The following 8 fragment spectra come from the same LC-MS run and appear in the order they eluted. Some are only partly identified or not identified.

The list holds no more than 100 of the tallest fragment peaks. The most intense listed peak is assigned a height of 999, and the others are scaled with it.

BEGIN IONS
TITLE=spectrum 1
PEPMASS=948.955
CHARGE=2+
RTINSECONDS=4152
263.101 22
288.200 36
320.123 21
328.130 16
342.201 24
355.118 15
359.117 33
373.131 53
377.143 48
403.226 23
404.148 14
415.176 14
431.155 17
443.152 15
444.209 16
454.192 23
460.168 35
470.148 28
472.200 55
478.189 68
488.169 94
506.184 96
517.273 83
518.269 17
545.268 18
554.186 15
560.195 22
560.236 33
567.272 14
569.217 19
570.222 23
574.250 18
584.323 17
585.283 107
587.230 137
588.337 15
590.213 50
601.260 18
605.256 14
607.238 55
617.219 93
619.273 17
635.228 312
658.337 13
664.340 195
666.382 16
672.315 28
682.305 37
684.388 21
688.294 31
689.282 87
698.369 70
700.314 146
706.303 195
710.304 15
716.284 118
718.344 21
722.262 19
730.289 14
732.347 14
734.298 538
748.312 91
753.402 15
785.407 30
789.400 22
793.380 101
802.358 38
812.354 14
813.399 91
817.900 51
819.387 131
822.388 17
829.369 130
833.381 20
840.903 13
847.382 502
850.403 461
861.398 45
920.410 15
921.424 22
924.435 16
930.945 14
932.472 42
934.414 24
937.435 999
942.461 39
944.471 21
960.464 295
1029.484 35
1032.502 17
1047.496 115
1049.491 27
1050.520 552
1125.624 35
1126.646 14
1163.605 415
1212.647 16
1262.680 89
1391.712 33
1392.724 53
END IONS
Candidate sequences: {"FDGGEEVLISGEFNDLR": "very high"}
Molecular formula: C83H125N21O30; Bond coverage: 14 of 16
Annotation:
- b2, 263.101
- y2, 288.200
- b3, 320.123
- internal EVL, 342.201
- internal DGGE, 359.117
- internal GGEE, 373.131
- b4, 377.143
- y3, 403.226
- a5, 478.189
- b5, 506.184
- y4, 517.273
- a6, 607.238
- b6-H2O, 617.219
- b6, 635.228
- y5, 664.340
- a7, 706.303
- b7-H2O, 716.284
- b7, 734.298
- y14^2, 789.400
- y6, 793.380
- y15^2, 817.900
- a8, 819.387
- b8-H2O, 829.369
- y7-NH3, 833.381
- b8, 847.382
- y7, 850.403
- y8-NH3, 920.410
- a9, 932.472
- y8, 937.435
- b9-H2O, 942.461
- b9, 960.464
- b10-H2O, 1029.484
- y9-H2O, 1032.502
- b10, 1047.496
- y9, 1050.520
- y10, 1163.605
- y11, 1262.680
- y12, 1391.712
- y12 M+1, 1392.724

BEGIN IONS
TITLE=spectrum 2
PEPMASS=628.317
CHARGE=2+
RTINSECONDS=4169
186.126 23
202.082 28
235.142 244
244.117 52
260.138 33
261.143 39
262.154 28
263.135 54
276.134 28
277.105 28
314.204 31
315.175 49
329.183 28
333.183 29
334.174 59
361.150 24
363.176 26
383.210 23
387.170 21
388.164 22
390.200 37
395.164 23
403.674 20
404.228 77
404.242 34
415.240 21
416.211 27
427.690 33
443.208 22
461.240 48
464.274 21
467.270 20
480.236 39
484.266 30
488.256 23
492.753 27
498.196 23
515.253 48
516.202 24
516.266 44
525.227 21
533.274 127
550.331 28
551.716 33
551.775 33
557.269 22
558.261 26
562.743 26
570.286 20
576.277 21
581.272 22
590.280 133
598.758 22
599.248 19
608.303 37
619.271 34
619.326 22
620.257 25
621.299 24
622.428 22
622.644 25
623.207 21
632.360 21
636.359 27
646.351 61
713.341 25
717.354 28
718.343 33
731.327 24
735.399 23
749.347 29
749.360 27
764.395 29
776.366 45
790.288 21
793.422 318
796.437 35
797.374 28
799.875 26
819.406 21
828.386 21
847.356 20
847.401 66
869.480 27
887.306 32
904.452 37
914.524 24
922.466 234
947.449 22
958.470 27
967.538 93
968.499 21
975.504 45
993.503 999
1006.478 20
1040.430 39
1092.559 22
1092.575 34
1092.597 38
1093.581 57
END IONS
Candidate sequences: {"YVAEFLEWAK": "high"}
Molecular formula: C62H86N12O16; Bond coverage: 7 of 9
Annotation:
- a2, 235.142
- b2, 263.135
- b3, 334.174
- internal EFL, 390.200
- y3, 404.228
- internal AEFL, 461.240
- y8-H2O^2, 488.256
- y4-H2O, 515.253
- y4, 533.274
- internal FLEW, 576.277
- precursor-H2O^2, 619.326
- y5, 646.351
- y6, 793.422
- y7-H2O, 904.452
- y7, 922.466
- y8-H2O, 975.504
- y8, 993.503
- y9, 1092.575

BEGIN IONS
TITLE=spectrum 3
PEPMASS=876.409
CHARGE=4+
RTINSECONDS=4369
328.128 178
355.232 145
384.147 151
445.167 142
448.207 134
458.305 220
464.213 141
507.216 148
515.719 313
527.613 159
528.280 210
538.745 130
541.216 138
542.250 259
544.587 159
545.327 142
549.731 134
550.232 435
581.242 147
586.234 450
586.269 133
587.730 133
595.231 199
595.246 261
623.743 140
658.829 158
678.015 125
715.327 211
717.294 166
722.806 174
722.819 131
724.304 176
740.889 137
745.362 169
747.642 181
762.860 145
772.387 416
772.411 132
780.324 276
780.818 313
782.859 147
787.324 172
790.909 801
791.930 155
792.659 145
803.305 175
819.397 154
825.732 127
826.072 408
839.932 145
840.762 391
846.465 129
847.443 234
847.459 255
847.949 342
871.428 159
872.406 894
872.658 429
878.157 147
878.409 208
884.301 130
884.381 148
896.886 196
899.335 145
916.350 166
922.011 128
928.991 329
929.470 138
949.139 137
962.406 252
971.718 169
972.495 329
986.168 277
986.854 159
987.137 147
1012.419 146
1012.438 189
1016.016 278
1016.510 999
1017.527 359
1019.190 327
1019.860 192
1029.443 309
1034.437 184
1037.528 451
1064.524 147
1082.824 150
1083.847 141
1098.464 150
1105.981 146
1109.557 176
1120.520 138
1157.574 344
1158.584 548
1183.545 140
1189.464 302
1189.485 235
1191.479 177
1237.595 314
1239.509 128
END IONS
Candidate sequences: {"QENMHFEIC(cam)PWSSYLTGAWKPDTEHAVIR": "high"}
Molecular formula: C157H228N42O46S2; Bond coverage: 12 of 28
Annotation:
- y4, 458.305
- y14^3, 527.613
- internal FEIC(cam), 550.232
- b9-H2O^2, 586.234
- b9^2, 595.246
- b12^2, 780.324
- b6, 787.324
- y14^2, 790.909
- y15^2, 847.459
- b7-NH3, 899.335
- b7, 916.350
- y16^2, 928.991
- y17^2, 972.495
- b8-NH3, 1012.419
- b16^2, 1012.438
- y18^2, 1016.016
- b8, 1029.443
- y9, 1037.528
- y20^2, 1157.574
- b9, 1189.485
- y21^2, 1237.595

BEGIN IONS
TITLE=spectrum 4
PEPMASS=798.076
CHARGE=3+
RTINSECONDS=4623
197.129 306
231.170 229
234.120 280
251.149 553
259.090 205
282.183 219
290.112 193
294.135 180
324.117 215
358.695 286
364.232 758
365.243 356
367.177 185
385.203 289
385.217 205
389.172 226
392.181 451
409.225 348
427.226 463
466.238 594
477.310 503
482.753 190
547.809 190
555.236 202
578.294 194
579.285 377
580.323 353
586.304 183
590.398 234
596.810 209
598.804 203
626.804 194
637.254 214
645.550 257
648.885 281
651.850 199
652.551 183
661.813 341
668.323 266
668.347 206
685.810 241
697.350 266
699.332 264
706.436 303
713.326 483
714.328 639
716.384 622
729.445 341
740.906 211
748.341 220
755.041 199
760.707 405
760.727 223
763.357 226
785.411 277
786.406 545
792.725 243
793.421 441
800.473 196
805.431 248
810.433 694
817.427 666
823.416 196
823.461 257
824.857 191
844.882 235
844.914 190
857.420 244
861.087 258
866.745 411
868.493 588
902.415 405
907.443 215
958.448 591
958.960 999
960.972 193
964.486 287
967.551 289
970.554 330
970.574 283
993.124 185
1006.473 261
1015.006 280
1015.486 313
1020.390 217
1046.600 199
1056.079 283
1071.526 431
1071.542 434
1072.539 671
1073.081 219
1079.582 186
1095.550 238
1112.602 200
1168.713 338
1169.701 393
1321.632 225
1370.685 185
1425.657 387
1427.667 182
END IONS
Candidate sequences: {"LHLILDYVSGGEMFTHLYQR": "very high"}
Molecular formula: C110H166N28O30S; Bond coverage: 12 of 19
Annotation:
- b2, 251.149
- y5^2, 358.695
- b3, 364.232
- internal LDY, 392.181
- y6^2, 409.225
- y3, 466.238
- b4, 477.310
- y7^2, 482.753
- b5, 590.398
- y12^2, 713.326
- y5, 716.384
- y6, 817.427
- b7, 868.493
- b16^2, 907.443
- y16^2, 958.448
- y7, 964.486
- b8, 967.551
- y17-NH3^2, 1006.473
- y17^2, 1015.006
- y18^2, 1071.542
- y8, 1095.550
- y12, 1425.657

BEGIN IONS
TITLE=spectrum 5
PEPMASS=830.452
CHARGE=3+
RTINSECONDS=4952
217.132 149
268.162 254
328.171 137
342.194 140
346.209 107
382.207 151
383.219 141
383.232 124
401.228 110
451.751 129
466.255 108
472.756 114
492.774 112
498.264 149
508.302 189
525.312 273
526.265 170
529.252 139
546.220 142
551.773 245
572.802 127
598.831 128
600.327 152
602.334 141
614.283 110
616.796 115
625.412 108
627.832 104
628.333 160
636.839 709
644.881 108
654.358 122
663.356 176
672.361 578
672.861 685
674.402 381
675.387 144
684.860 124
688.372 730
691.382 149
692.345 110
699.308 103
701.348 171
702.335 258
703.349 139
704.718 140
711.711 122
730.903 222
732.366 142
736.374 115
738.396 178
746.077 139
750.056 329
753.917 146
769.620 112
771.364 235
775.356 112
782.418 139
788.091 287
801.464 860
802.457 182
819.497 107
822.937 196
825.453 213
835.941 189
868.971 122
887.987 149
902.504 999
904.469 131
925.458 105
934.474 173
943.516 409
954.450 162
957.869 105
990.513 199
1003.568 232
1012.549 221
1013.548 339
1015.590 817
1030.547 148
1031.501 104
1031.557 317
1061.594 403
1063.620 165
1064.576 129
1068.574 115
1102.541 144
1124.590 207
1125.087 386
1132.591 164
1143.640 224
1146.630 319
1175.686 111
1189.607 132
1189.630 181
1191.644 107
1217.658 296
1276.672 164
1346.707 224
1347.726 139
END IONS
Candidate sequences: {"KLPTALDGFSLEAMLTIYQLHK": "very high"}
Molecular formula: C115H185N27O32S; Bond coverage: 11 of 21
Annotation:
- y6^2, 401.228
- y7^2, 451.751
- y8^2, 508.302
- y4, 525.312
- y10-H2O^2, 600.327
- b12-H2O^2, 627.832
- b12-NH3^2, 628.333
- b12^2, 636.839
- b13-H2O^2, 663.356
- b13^2, 672.361
- b13^2 M+1, 672.861
- y5, 688.372
- y20^3, 750.056
- y6, 801.464
- b16-H2O^2, 835.941
- y7, 902.504
- b9, 943.516
- b10-H2O, 1012.549
- b10-NH3, 1013.548
- y8, 1015.590
- b10, 1030.547
- y20^2, 1124.590
- y20^2 M+1, 1125.087
- b11, 1143.640
- y9, 1146.630
- y10, 1217.658
- y11, 1346.707

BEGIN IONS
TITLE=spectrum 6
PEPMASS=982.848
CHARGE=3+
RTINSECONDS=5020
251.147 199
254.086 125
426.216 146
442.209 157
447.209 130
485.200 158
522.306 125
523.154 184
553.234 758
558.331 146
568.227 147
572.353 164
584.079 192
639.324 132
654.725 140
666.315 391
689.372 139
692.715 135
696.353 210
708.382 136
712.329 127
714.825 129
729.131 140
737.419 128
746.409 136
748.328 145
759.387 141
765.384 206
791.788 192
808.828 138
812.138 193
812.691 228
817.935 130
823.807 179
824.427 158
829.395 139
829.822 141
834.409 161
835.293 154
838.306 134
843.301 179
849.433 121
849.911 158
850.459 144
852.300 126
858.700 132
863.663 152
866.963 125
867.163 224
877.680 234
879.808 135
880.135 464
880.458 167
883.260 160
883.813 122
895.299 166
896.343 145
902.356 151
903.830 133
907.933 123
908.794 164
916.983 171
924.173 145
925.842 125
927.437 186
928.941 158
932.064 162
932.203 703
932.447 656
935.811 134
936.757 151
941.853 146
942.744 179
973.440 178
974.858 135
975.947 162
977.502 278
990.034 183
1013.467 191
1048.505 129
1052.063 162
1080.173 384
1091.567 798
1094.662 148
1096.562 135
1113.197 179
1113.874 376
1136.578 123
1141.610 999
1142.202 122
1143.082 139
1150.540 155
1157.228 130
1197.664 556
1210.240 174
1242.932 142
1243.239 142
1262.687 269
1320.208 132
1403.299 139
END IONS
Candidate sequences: {"YFNQIVGFFVVEDHILHTTQGLVNR": "low"}
Annotation:
- b4, 553.234
- y5, 558.331
- b5, 666.315
- b6, 765.384
- y19^2, 1091.567

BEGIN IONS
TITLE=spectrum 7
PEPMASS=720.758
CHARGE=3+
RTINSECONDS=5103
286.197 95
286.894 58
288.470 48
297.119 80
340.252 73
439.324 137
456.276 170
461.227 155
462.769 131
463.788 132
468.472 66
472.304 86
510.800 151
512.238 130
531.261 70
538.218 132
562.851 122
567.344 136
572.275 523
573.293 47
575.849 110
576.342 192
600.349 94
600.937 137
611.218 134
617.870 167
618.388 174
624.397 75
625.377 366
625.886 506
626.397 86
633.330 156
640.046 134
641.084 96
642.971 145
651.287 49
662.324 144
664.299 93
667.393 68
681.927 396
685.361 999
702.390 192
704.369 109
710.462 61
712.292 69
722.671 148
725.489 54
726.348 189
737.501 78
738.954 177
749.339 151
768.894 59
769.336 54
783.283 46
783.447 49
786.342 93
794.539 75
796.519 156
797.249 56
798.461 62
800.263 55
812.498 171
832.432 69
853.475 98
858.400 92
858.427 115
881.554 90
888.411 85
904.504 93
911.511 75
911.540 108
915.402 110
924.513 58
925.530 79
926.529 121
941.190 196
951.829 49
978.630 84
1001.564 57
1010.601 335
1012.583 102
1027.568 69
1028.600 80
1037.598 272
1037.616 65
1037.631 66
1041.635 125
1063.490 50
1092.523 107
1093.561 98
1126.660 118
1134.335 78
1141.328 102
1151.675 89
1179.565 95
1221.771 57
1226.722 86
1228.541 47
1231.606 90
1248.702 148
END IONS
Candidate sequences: {"KQQLQALNLLVILLPDANR": "high"}
Molecular formula: C97H170N28O27; Bond coverage: 7 of 18
Annotation:
- y8^2, 456.276
- b8^2, 462.769
- b9-NH3^2, 510.800
- b10-NH3^2, 567.344
- y5, 572.275
- b10^2, 575.849
- b11^2, 625.377
- y12-NH3^2, 667.393
- b12^2, 681.927
- y6, 685.361
- y7, 798.461
- y8, 911.540
- b8, 924.513
- y9, 1010.601
- b9, 1037.616

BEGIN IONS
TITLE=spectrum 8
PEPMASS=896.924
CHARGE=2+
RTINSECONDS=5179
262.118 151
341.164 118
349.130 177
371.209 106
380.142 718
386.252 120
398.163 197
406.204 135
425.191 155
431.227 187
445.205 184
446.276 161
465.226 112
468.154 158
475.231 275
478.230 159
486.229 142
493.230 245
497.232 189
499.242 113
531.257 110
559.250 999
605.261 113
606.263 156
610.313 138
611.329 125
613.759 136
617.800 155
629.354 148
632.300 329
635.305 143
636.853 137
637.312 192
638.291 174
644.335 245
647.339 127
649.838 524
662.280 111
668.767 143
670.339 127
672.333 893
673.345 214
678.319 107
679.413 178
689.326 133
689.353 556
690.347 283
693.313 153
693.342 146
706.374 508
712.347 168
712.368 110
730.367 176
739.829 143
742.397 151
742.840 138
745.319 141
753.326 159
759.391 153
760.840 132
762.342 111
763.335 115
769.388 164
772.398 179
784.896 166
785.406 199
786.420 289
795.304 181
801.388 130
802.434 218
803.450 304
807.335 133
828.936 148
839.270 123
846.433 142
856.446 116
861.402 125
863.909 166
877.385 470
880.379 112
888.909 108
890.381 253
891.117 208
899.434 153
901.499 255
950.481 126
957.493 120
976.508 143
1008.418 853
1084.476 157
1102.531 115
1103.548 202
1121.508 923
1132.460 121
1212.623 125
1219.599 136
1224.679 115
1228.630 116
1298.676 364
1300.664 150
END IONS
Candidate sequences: {"(pyro)-QSVFNIIMNMNEQNK": "very high"}
Molecular formula: C76H121N21O25S2; Bond coverage: 7 of 14
Annotation:
- b4, 445.205
- a5, 531.257
- b5, 559.250
- y10^2, 617.800
- y5, 632.300
- a6, 644.335
- b6, 672.333
- y12-NH3^2, 739.829
- y6-H2O, 745.319
- y6, 763.335
- b7, 785.406
- y7, 877.385
- b8-NH3, 899.434
- y8, 1008.418
- y9, 1121.508

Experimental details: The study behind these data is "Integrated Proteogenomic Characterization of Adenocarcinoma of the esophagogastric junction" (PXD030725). The sample is from Homo sapiens. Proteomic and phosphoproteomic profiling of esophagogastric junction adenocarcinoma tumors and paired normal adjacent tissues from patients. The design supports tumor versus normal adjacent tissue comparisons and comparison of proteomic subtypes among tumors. The protease here was trypsin. The measurements were made on autoflex.